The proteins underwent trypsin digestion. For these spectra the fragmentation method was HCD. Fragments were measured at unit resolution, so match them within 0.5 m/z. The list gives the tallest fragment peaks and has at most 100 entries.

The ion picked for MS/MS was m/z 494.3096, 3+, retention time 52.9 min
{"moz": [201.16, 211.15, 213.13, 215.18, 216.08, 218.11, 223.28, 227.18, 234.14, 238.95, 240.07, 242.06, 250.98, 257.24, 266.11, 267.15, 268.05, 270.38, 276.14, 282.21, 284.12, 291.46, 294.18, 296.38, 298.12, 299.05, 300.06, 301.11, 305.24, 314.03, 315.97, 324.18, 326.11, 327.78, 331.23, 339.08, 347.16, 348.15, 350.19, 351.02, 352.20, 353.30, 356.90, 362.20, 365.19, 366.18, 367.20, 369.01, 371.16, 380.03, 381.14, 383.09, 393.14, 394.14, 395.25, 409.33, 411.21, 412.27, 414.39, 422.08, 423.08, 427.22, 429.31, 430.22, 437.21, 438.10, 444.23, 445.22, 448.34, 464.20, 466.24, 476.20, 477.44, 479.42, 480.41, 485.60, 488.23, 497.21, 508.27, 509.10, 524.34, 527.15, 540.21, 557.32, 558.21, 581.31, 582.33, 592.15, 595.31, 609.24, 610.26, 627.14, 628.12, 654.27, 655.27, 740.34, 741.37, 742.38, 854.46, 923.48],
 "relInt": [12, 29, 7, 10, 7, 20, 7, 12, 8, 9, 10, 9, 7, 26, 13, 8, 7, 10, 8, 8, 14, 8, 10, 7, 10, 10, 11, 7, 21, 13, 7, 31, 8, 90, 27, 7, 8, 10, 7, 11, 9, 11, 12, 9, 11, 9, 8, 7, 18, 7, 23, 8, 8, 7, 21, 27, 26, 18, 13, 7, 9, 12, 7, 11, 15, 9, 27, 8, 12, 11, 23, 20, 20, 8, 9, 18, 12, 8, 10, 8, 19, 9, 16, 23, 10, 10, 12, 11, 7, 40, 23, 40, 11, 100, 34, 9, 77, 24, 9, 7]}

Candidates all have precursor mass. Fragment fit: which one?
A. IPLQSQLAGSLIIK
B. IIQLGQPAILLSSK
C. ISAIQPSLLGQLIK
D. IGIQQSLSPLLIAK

The answer is D. Matching the b and y ions to the spectrum gives 4 for A, 6 for B, 6 for C and 14 for D.

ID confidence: high, 99%
Ion assignments:
y6: 654.27
y6++: 327.78
y7: 741.37
b6-H2O: 609.24
b6: 627.14
y6 isotope: 655.27
y3: 331.23
y4: 444.23
y7 isotope: 742.38
y5: 557.32
y2: 218.11
y7++ or b7++: 371.16
b5: 540.21
b3: 284.12
b3-H2O: 266.11
b8++: 414.39
y4-NH3: 427.22
b6 isotope: 628.12
y5 isotope: 558.21
b7: 740.34
y8: 854.46
y4 isotope: 445.22
y9-H2O: 923.48